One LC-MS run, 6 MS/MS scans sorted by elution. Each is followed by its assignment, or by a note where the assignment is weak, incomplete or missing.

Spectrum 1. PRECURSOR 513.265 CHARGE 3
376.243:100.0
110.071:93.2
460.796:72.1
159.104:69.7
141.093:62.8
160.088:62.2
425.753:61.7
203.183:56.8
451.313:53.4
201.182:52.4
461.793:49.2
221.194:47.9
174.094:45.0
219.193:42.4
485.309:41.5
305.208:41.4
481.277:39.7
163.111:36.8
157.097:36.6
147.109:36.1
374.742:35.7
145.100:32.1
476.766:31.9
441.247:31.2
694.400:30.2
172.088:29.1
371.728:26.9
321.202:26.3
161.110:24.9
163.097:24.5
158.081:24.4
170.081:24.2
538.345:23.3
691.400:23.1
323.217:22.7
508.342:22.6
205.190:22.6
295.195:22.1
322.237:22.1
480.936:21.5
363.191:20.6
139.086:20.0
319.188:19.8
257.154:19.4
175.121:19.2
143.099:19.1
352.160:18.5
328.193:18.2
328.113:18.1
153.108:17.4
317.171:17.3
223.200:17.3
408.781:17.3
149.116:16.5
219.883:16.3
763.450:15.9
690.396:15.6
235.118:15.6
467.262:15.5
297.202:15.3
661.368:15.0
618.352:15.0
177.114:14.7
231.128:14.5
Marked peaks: y1 at 451.313 | y2 at 538.345 | b1 at 376.243 | b2^2 at 257.154 | b4^2 at 363.191 | a2 at 485.309 | imm H at 110.071 | tag ion at 305.208
Possible sequences:
1. [iTRAQ8plex]-AHPDDC[Carbamidomethyl]SK[iTRAQ8plex] 0.60

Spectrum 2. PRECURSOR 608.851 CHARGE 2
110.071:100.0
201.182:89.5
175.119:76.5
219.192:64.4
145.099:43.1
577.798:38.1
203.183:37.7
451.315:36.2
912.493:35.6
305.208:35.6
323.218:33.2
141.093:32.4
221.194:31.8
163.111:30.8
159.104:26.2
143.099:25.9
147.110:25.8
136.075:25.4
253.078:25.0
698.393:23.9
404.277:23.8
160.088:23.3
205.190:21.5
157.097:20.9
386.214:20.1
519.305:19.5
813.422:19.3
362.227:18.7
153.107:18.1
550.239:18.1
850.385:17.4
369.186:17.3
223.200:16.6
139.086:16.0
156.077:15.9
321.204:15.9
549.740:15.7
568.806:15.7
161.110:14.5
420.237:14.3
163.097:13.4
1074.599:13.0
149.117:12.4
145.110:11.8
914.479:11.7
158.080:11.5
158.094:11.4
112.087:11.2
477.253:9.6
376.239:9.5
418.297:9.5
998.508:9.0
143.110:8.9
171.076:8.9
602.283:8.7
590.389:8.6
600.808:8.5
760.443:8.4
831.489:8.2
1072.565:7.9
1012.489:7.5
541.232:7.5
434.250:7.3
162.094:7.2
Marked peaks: y1 at 175.119 | y4 at 386.214 | y7 at 698.393 | y8 at 813.422 | b1 at 404.277 | b2 at 519.305 | b4 at 760.443 | b5 at 831.489 | y1-NH3 at 158.094 | y4-NH3 at 369.186 | imm R-NH3 at 112.087
Possible sequences:
1. [iTRAQ8plex]-VDQLAPGGR 0.98
Elemental formula: C45[13C]7H89N16[15N]O16
Intensity explained: 17%
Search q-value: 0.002
Cleavage: one end was not made by the enzyme

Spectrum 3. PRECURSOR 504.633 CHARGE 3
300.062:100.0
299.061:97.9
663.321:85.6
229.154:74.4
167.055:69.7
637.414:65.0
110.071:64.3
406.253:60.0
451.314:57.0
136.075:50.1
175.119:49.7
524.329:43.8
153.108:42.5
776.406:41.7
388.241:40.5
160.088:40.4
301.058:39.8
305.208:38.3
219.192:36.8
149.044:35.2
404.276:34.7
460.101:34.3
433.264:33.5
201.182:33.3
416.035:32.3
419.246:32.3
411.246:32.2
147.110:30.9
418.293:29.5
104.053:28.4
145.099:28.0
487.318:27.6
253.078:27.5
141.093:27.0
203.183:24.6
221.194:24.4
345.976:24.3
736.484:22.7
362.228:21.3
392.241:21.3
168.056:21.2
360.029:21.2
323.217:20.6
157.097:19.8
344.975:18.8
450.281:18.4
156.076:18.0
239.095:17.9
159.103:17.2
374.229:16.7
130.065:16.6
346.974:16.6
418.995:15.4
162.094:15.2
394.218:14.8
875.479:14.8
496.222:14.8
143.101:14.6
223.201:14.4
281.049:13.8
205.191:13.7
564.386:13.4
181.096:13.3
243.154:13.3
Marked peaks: y1 at 175.119 | y3 at 411.246 | y4 at 524.329 | y5 at 637.414 | y6 at 736.484 | b1 at 433.264 | b3 at 663.321 | b4 at 776.406 | b5 at 875.479 | y3-NH3 at 394.218 | imm H at 110.071
Possible sequences:
1. [iTRAQ8plex]-QDDLVLIHVR 0.99
Elemental formula: C60[13C]7H114N19[15N]O19
Intensity explained: 22%
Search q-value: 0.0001
Cleavage: one end was not made by the enzyme

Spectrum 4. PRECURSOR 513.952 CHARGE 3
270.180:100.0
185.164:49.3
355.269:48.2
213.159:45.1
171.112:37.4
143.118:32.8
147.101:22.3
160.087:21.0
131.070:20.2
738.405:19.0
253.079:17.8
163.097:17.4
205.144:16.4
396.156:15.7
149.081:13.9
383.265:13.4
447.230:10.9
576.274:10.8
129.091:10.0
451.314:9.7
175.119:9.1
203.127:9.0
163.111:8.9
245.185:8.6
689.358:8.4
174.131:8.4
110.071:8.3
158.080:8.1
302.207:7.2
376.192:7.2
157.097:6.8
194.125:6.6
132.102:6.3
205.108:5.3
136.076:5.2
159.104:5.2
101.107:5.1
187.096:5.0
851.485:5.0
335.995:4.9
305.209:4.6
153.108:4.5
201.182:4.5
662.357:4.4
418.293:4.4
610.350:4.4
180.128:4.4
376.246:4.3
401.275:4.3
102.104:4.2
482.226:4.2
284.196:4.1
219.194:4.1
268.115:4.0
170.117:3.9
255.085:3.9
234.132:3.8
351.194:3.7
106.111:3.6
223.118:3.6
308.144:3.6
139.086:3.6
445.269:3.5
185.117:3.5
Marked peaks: y1 at 175.119 | y3^2 at 160.087 | y4 at 376.192 | y5 at 447.230 | y6 at 576.274 | y7 at 689.358 | b1 at 376.246 | b3 at 610.350 | b5 at 738.405 | b6 at 851.485 | b2-H2O at 445.269 | tag ion at 305.209
Possible sequences:
1. [iTRAQ8plex]-ASFAGILEAGGSR 0.90
Elemental formula: C60[13C]7H110N19[15N]O21
Intensity explained: 14%
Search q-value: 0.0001
Cleavage: one end was not made by the enzyme

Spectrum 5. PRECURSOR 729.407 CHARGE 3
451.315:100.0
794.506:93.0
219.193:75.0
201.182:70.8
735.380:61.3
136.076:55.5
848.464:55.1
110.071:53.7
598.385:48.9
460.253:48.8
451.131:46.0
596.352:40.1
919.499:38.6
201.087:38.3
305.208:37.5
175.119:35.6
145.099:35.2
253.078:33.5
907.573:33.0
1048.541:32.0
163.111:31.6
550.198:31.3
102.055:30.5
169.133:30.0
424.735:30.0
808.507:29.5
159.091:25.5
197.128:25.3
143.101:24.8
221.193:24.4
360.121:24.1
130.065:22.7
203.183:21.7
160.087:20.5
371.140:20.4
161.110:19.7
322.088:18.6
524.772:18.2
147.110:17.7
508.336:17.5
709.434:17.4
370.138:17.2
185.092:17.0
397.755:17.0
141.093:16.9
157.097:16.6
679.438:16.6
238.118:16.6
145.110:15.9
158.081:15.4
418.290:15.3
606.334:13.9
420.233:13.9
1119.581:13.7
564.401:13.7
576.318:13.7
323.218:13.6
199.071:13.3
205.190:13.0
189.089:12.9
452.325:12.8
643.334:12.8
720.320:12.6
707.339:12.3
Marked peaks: y1 at 451.315 | y2 at 598.385 | y4 at 794.506 | y4^2 at 397.755 | b3 at 606.334 | b4 at 735.380 | b5 at 848.464 | b6 at 919.499 | b7 at 1048.541 | b8 at 1119.581 | y3-H2O at 679.438 | imm E at 102.055
Possible sequences:
1. [iTRAQ8plex]-TAQ[Deamidated]EIAEATTAPVFK[iTRAQ8plex] 0.95
Elemental formula: C84[13C]14H160N22[15N]2O31
Intensity explained: 28%
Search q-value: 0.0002

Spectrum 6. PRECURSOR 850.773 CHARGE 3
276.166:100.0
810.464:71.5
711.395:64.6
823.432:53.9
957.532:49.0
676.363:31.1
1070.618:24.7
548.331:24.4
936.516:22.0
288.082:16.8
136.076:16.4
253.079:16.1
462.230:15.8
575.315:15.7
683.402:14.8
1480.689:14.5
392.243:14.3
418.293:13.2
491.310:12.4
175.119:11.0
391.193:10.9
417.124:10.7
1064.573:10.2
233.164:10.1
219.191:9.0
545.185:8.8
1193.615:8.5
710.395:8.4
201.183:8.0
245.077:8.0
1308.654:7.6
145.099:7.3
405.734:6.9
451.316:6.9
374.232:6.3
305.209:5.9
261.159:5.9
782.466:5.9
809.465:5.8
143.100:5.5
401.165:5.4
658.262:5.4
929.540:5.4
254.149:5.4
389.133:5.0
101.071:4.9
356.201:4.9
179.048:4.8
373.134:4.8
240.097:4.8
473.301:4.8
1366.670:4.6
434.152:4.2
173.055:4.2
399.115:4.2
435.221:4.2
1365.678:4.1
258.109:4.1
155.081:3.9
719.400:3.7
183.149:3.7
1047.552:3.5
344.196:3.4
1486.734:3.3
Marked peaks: y1 at 175.119 | y2 at 276.166 | y3 at 391.193 | y4 at 462.230 | y5 at 575.315 | y6 at 676.363 | y7 at 823.432 | y8 at 936.516 | y9 at 1064.573 | y10 at 1193.615 | y11 at 1308.654 | y13 at 1480.689 | b1 at 392.243 | b2 at 491.310 | b3 at 548.331 | b4 at 711.395 | b5 at 810.464 | b6 at 957.532 | b7 at 1070.618 | b11 at 1486.734 | y9-NH3 at 1047.552 | b2-H2O at 473.301 | a4 at 683.402 | a5 at 782.466 | a6 at 929.540 | N[Deamidated]G internal at 173.055 | FL-CO internal at 233.164 | EQ-H2O internal at 240.097 | DE internal at 245.077 | EQ internal at 258.109 | FL internal at 261.159 | N[Deamidated]GD internal at 288.082 | DEQ internal at 373.134 | LN[Deamidated]GD internal at 401.165 | N[Deamidated]GDE internal at 417.124 | imm Q at 101.071 | imm Y at 136.076 | tag ion at 305.209
Possible sequences:
1. [iTRAQ8plex]-SVGYVFLN[Deamidated]GDEQLFTLADTR 0.98
Elemental formula: C108[13C]7H176N27[15N]O37
Intensity explained: 81%
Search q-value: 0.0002

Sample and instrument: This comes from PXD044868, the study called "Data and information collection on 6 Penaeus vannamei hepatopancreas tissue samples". Sample origin: Penaeus vannamei. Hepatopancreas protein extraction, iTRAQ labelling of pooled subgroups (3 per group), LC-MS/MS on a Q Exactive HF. Conditions of this sample: material: hepatopancreas; treatment: white spot syndrome virus infection; time: 12 h post infection. Proteins were digested with trypsin. Instrument for these spectra: Q Exactive HF.